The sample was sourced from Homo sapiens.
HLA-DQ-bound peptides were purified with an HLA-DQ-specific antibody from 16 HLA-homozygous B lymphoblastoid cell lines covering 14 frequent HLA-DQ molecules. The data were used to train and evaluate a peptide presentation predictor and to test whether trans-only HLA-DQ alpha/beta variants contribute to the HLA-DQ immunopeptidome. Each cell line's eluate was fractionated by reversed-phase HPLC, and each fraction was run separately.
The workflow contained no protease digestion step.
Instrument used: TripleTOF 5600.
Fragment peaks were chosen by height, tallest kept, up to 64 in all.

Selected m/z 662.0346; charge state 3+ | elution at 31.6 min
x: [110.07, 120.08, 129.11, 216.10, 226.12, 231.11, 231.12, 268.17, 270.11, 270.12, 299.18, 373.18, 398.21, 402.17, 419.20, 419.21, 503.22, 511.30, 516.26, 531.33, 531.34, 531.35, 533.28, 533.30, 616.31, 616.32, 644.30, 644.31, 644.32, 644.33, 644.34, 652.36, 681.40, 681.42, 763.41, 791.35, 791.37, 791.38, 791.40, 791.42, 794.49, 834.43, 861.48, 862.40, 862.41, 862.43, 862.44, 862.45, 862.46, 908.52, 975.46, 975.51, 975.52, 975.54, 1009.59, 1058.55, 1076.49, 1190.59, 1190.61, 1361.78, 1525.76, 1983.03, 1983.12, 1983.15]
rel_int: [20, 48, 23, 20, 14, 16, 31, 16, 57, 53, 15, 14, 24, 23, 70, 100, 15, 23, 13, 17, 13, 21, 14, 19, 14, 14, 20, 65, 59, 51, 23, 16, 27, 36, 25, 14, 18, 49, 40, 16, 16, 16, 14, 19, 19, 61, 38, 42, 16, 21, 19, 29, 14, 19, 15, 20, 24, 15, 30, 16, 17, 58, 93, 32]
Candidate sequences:
- RFDPQFALTNIAVLKHN, confident, 99%
PTMs: none
Molecular formula: C91H142N26O24
Calculated monoisotopic mass: 1983.0690 Da
Bonds covered: 12 of 16
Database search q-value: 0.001
Protein match: HLA class II histocompatibility antigen, DQ alpha 1 chain (HLA-DQA1, P01909)
Position in protein: 78-94
Organism: Homo sapiens
Precursor neutral mass: 1983.082 Da
Residues whose order the peaks leave open: R1-D3, A12-V13, H16-N17
Fragment annotation: imm H (110.07) | imm F (120.08) | y2 (270.12) | NIA internal (299.18) | y3 (398.21) | b3-NH3 (402.17) | b3 (419.21) | y4 (511.30) | b4 (516.26) | a5 (616.32) | b5 (644.31) | b11^2 (652.36) | y6 (681.40) | b6 (791.38) | y7 (794.49) | a7 (834.43) | b7 (862.43) | y8 (908.52) | b8 (975.51) | y9 (1009.59) | b9-H2O (1058.55) | b10 (1190.59)